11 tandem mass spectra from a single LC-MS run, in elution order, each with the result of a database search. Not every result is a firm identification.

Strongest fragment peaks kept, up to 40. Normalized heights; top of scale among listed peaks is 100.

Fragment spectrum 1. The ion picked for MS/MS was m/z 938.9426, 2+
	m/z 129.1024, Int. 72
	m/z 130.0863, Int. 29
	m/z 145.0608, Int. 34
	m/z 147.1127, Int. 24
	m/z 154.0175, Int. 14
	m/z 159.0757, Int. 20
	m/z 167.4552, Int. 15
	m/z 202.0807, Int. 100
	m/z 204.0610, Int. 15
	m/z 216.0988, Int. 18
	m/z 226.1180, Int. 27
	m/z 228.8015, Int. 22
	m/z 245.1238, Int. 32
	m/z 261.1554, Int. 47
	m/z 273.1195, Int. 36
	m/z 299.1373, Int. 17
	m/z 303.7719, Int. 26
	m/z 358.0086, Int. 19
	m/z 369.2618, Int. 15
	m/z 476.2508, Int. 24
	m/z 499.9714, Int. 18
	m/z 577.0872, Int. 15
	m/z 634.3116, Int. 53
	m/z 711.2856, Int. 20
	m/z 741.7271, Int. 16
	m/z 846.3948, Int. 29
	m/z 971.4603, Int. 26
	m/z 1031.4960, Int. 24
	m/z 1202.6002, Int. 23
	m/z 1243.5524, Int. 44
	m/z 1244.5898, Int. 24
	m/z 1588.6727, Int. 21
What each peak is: 147.11 = y1 +K, 261.16 = y2 +N, 476.25 = y4 +SQ, 634.31 = y6 +GT, 846.39 = y8 +PN[+0.9840], 145.06 = b2 +SG, 202.08 = b3 +G, 273.12 = b4 +A, 1031.50 = b12, 1243.55 = b14 +PN[+0.9840], 129.10 = y1-H2O, 130.09 = y1-NH3, 245.12 = a4, 159.08 = AS internal, 216.10 = SQ internal
Matches:
1. SGGASGTGTAQRPN[+0.9840]GTSQNK (confidence 0.85)
2. something else (confidence 0.15)
Chemical formula: C72H121N27O32; Calculated mass: 1875.8671 Da; Cleavages seen: 8 of 19; Precursor neutral mass: 1875.871 Da

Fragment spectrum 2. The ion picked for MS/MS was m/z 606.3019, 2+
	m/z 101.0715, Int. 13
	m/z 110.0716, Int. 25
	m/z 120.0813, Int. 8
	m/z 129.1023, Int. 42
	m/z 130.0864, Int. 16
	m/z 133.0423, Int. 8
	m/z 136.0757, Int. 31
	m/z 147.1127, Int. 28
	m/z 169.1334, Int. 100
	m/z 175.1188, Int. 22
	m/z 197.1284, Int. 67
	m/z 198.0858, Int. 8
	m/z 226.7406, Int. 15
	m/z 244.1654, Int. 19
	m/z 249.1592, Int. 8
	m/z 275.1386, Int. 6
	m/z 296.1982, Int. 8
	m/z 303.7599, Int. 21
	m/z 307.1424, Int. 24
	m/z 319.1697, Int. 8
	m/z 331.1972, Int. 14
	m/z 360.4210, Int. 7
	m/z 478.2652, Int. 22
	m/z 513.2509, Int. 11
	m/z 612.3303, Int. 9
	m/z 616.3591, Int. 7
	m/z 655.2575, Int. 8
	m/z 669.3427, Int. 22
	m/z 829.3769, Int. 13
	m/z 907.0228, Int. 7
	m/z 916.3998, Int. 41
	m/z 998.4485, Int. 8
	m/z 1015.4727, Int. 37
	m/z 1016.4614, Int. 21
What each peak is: 175.12 = y1 +R, 319.17 = y3 +GS, 513.25 = y5 +GH, 612.33 = y6 +V, 669.34 = y7 +G, 829.38 = y8 +C[+57.0215], 916.40 = y9 +S, 1015.47 = y10 +V, 197.13 = b2 +PV, 296.20 = b3 +V, 998.45 = y10-NH3, 169.13 = a2, 110.07 = imm H, 133.04 = imm C(cam)
Matches:
1. PVVSC[+57.0215]GVGHGSR (confidence 0.99)
Chemical formula: C49H82N18O16S; Calculated mass: 1210.5877 Da; Cleavages seen: 8 of 11; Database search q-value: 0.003; Precursor neutral mass: 1210.589 Da

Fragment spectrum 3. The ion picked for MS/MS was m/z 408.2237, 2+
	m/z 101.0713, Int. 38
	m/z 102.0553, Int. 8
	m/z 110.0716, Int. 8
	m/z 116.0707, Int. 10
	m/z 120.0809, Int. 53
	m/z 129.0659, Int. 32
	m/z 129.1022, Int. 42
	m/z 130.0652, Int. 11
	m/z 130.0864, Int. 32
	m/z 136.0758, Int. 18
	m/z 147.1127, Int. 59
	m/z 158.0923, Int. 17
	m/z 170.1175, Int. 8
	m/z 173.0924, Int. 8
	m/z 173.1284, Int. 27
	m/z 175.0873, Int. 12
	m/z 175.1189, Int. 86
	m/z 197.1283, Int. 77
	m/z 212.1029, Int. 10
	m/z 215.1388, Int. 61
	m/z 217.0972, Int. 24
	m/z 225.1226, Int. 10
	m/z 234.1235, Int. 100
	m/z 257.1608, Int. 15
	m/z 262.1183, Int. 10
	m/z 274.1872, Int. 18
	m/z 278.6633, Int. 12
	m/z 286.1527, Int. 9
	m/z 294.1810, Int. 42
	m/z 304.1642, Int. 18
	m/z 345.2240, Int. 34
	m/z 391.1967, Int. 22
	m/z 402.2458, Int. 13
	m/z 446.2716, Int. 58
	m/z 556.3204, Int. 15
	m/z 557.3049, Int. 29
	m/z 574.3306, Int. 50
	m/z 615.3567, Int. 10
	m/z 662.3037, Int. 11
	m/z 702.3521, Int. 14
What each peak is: 175.12 = y1 +R, 402.25 = y3 +NL, 702.35 = y6 +GQN[+0.9840], 158.09 = y1-NH3, 101.07 = imm Q
Matches:
1. IGQN[+0.9840]NLR (confidence 0.45)
2. something else (confidence 0.55)
Precursor neutral mass: 814.433 Da

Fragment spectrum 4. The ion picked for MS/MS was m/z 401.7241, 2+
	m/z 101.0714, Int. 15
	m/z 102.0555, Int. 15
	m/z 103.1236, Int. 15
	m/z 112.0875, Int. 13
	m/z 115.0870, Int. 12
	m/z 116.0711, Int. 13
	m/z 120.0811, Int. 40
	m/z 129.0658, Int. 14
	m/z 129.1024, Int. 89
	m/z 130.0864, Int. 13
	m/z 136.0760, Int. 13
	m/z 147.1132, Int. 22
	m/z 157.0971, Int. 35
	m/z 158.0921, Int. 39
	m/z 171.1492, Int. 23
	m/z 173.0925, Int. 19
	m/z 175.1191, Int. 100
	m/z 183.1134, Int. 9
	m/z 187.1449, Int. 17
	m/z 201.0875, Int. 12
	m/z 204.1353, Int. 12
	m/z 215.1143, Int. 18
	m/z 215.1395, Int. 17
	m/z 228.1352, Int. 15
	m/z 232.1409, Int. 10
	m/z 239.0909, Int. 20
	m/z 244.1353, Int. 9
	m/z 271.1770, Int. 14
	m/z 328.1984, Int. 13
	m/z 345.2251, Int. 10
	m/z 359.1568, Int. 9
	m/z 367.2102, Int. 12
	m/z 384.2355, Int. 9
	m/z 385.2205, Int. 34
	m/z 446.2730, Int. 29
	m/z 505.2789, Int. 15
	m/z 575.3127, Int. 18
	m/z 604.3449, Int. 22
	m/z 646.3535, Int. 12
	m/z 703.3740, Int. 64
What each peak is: 175.12 = y1 +R, 232.14 = y2 +G, 345.23 = y3 +L, 446.27 = y4 +T, 575.31 = y5 +E, 646.35 = y6 +A, 703.37 = y7 +G, 157.10 = b2 +VG, 228.14 = b3 +A, 158.09 = y1-NH3, 215.11 = y2-NH3, 328.20 = y3-NH3, 129.10 = a2, 101.07 = GA-CO internal, 129.07 = GA internal, 173.09 = AE-CO internal, 187.14 = TL-CO internal, 201.09 = AE internal, 215.14 = TL internal, 359.16 = GAET internal, 102.06 = imm E, 112.09 = imm R-NH3
Matches:
1. VGAETLGR (confidence 0.99)
Chemical formula: C33H59N11O12; Calculated mass: 801.4345 Da; Cleavages seen: 7 of 7; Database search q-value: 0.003; Precursor neutral mass: 801.434 Da

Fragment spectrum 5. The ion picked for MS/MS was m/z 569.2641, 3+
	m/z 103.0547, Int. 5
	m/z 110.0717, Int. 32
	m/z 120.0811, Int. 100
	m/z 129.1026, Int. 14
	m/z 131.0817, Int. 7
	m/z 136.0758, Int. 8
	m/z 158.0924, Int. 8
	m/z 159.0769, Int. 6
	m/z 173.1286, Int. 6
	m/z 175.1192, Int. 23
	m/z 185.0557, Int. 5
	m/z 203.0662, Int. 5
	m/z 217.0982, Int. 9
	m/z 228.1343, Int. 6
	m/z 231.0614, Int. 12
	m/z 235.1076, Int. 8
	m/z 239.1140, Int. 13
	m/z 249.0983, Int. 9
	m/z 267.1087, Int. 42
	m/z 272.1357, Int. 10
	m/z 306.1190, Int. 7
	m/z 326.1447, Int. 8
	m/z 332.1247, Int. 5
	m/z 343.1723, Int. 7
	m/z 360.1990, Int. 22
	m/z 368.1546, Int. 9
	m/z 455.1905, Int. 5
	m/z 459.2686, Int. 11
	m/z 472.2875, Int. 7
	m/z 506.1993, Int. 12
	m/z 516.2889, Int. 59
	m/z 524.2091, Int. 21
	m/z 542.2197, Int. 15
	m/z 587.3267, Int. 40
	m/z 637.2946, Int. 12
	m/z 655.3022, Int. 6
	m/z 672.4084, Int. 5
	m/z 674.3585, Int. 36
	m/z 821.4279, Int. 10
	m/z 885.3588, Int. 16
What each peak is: 175.12 = y1 +R, 360.20 = y3 +AN, 459.27 = y4 +V, 516.29 = y5 +G, 587.33 = y6 +A, 674.36 = y7 +S, 821.43 = y8 +F, 267.11 = b2 +HE, 368.15 = b3 +T, 455.19 = b4 +S, 542.22 = b5 +S, 655.30 = b6 +I, 885.36 = b8 +N[+0.9840]D, 158.09 = y1-NH3, 272.14 = y2-NH3, 343.17 = y3-NH3, 249.10 = b2-H2O, 524.21 = b5-H2O, 637.29 = b6-H2O, 239.11 = a2, 131.08 = SA-CO internal, 159.08 = SA internal, 203.07 = N[+0.9840]D-CO internal, 217.10 = FS-H2O internal, 228.13 = AGV internal, 231.06 = N[+0.9840]D internal, 235.11 = FS internal, 110.07 = imm H, 120.08 = imm F
Matches:
1. HETSSIN[+0.9840]DFSAGVANR (confidence 0.95)
Chemical formula: C70H108N22O28; Calculated mass: 1704.7703 Da; Cleavages seen: 12 of 15; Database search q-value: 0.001; Precursor neutral mass: 1704.770 Da

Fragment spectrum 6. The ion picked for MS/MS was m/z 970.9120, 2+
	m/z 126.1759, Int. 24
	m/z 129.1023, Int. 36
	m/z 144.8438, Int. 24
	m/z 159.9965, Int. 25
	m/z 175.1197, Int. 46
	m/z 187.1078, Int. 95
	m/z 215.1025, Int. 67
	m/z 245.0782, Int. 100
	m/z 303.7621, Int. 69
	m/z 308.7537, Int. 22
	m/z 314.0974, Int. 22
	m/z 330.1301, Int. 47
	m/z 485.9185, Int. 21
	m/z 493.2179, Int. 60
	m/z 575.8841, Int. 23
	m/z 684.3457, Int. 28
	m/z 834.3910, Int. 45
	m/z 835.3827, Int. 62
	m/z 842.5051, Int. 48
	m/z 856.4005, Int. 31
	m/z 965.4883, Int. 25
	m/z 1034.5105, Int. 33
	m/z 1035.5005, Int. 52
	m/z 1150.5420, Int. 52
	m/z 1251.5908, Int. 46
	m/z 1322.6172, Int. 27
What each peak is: 175.12 = y1 +R, 493.22 = y4 +C[+57.0215]TG, 834.39 = y7 +NQV, 1034.51 = y9 +SI, 215.10 = b2 +DV, 330.13 = b3 +D, 187.11 = a2
Matches:
1. DVDEC[+57.0215]ATDSINQVC[+57.0215]TGR picked at isotope +1 (confidence 0.85)
2. something else (confidence 0.15)
Chemical formula: C74H122N24O33S2; Calculated mass: 1938.8048 Da; Cleavages seen: 6 of 16; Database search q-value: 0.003; Precursor neutral mass: 1939.809 Da (M+1 peak)

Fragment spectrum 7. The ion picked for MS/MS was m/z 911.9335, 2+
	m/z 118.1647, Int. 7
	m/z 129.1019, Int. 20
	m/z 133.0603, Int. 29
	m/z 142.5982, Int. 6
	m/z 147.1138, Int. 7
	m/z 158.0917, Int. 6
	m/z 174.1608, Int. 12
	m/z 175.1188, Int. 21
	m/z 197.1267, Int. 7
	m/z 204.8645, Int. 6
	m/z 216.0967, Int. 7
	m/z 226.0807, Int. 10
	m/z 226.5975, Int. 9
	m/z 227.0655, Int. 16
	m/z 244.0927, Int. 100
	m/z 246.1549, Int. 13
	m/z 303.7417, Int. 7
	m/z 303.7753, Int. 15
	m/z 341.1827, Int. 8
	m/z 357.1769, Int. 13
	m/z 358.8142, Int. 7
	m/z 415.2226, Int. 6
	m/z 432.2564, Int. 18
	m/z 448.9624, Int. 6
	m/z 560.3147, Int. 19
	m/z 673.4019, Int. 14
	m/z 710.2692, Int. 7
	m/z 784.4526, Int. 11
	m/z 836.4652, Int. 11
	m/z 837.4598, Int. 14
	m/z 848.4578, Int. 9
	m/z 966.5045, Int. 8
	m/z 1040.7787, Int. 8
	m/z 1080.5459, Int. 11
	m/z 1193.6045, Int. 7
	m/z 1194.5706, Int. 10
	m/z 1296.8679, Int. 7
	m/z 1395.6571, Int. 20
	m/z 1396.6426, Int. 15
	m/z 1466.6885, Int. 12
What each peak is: 175.12 = y1 +R, 246.15 = y2 +A, 432.26 = y4 +SV, 560.31 = y5 +Q, 673.40 = y6 +I, 836.47 = y7 +Y, 1080.55 = y9 +N[+0.9840]E, 1194.57 = y10 +N, 1395.66 = y12 +SN, 1466.69 = y13 +A, 244.09 = b2 +DQ, 357.18 = b3 +L, 158.09 = y1-NH3, 226.08 = b2-H2O, 227.07 = b2-NH3, 216.10 = a2
Matches:
1. DQLASNNN[+0.9840]EYIQSVAR (confidence 0.70)
2. DQLASNN[+0.9840]NEYIQSVAR (confidence 0.10)
3. DQLASN[+0.9840]NNEYIQSVAR (confidence 0.05)
4. something else (confidence 0.15)
Precursor neutral mass: 1821.852 Da

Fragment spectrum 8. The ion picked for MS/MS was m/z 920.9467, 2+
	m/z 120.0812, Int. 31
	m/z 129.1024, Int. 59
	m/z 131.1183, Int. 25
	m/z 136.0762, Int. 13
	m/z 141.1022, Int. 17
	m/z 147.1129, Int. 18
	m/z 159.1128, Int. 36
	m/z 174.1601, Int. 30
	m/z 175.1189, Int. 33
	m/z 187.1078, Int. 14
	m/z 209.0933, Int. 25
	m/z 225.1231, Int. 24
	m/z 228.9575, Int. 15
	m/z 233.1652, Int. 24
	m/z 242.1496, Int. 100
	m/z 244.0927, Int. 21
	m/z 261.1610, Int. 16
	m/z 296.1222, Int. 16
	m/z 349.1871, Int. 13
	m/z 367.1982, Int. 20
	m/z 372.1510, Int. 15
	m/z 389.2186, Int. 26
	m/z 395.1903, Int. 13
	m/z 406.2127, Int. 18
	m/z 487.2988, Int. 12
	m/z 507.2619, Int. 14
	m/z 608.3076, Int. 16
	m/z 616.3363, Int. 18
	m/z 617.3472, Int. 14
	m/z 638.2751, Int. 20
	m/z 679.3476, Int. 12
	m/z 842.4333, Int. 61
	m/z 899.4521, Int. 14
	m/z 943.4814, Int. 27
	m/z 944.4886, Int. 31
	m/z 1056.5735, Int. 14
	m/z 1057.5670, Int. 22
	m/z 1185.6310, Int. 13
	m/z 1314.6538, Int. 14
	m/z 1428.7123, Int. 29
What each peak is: 175.12 = y1 +R, 487.30 = y4 +ALQ, 616.34 = y5 +E, 842.43 = y7 +PE, 943.48 = y8 +T, 1056.57 = y9 +L, 1185.63 = y10 +Q[+0.9840], 1314.65 = y11 +E, 1428.71 = y12 +N, 209.09 = b2-H2O, 296.12 = b3-H2O, 395.19 = b4-H2O, 638.28 = b6-H2O, 944.49 = y8 isotope
Matches:
1. EPSVNEQ[+0.9840]LTPEEALQR (confidence 0.98)
Chemical formula: C77H125N21O31; Calculated mass: 1839.8850 Da; Cleavages seen: 9 of 15; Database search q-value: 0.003; Precursor neutral mass: 1839.879 Da

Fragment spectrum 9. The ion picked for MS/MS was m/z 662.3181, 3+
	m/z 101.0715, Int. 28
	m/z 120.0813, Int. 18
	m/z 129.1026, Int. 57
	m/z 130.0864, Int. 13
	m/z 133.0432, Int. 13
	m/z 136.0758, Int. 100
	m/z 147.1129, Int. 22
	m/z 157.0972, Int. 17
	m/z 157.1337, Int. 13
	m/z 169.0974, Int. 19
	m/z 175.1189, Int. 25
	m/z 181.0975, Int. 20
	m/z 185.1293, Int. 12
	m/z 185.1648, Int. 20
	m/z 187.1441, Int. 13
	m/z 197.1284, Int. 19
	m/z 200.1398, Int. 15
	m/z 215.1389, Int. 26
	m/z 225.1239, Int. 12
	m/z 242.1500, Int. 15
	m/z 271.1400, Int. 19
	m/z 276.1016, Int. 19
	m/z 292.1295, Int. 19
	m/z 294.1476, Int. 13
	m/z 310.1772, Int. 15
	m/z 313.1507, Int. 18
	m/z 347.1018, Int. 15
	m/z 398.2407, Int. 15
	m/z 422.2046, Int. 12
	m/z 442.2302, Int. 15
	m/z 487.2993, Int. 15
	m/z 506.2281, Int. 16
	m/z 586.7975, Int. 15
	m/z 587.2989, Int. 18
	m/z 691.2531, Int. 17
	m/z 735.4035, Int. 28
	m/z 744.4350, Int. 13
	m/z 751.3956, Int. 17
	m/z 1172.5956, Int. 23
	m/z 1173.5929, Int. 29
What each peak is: 147.11 = y1 +K, 310.18 = y2 +Y, 735.40 = y7, 691.25 = b6, 129.10 = y1-H2O, 130.09 = y1-NH3, 313.15 = PTGG internal, 347.10 = C[+57.0215]AD internal, 101.07 = imm Q, 133.04 = imm C(cam), 136.08 = imm Y
Matches:
1. LC[+57.0215]ADAC[+57.0215]PAVYQPTGGIYK picked at isotope +1 (confidence 0.55)
2. something else (confidence 0.45)
Precursor neutral mass: 1983.932 Da (M+1 peak)

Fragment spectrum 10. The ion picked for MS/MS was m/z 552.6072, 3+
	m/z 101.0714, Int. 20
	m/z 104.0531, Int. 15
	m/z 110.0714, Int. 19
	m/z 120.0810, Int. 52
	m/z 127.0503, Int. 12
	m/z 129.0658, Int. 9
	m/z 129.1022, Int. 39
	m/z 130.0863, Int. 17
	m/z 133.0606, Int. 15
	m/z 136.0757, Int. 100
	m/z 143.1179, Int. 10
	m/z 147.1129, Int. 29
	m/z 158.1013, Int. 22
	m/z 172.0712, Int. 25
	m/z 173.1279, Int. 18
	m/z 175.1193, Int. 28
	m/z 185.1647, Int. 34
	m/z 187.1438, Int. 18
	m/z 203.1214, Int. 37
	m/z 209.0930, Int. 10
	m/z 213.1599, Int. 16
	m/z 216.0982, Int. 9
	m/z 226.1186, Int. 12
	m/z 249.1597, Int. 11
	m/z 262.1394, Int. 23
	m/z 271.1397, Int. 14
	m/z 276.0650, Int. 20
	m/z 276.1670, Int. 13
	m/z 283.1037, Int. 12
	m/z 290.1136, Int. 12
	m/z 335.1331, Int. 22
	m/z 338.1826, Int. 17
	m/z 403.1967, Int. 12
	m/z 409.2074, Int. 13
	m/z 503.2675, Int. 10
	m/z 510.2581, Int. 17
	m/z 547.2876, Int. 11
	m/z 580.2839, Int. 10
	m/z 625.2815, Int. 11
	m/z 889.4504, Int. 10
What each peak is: 147.11 = y1 +K, 262.14 = y2 +D, 409.21 = y3 +F, 510.26 = y4 +T, 625.28 = y5 +D, 213.16 = b2 +IV, 547.29 = b5 +GNY, 129.10 = y1-H2O, 130.09 = y1-NH3, 185.16 = a2, 172.07 = GN internal, 271.14 = VGN internal, 335.13 = GNY internal, 101.07 = imm Q, 120.08 = imm F, 136.08 = imm Y
Matches:
1. IVGNYLQGNADTFDK picked at isotope +1 (confidence 0.98)
Chemical formula: C73H111N19O25; Calculated mass: 1653.7999 Da; Cleavages seen: 7 of 14; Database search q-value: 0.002; Precursor neutral mass: 1654.800 Da (M+1 peak)

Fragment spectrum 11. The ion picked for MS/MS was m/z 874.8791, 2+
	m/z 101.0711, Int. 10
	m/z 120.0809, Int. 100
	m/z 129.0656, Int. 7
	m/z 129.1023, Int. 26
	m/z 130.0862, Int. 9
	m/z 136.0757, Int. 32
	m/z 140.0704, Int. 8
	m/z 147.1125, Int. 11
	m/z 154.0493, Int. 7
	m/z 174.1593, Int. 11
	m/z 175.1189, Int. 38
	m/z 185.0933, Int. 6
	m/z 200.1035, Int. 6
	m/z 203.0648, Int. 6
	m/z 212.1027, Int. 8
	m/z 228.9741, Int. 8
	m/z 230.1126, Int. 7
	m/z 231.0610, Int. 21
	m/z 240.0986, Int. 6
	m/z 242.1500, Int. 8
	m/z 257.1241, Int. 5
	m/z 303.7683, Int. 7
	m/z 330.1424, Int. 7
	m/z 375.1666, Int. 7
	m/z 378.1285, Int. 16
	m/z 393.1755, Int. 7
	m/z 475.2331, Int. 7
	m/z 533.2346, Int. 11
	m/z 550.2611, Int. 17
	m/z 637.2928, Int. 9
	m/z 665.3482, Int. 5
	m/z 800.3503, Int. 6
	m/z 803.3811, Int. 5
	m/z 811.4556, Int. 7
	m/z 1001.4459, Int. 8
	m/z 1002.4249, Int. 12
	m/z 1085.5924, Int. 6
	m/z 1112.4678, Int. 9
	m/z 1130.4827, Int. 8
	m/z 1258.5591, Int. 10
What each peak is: 175.12 = y1 +R, 550.26 = y4 +PYD, 637.29 = y5 +S, 800.35 = y6 +Y, 1002.42 = y8 +N[+0.9840]S, 1130.48 = y9 +Q, 231.06 = b2 +DD, 378.13 = b3 +F, 1112.47 = b9, 533.23 = y4-NH3, 203.06 = a2, 185.09 = SP internal, 242.15 = LQ internal, 257.12 = QQ internal, 101.07 = imm Q, 120.08 = imm F, 136.08 = imm Y
Matches:
1. DDFLQQN[+0.9840]SYSPYDR (confidence 0.60)
2. DDFLQQNSYSPYDR picked at isotope +1 (confidence 0.35)
Precursor neutral mass: 1747.744 Da

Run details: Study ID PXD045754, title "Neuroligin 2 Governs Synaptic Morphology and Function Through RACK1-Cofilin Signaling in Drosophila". The sample analysed here came from Drosophila melanogaster. The study asks how Drosophila Neuroligin 2 (DNlg2) controls F-actin assembly at the neuromuscular junction. Mass spectrometry was used to find DNlg2-interacting proteins. One experiment used GFP-Trap pull-down of EGFP-tagged DNlg2 against a GFP-only control. The other used GST pull-downs of the extracellular and intracellular DNlg2 fragments incubated with adult fly head lysate. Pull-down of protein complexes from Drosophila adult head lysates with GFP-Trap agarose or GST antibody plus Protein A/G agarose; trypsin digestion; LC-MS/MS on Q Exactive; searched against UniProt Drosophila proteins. Sample details: extract: affinity pull-down. Proteins were proteolysed with trypsin. These are HCD spectra acquired on Q Exactive.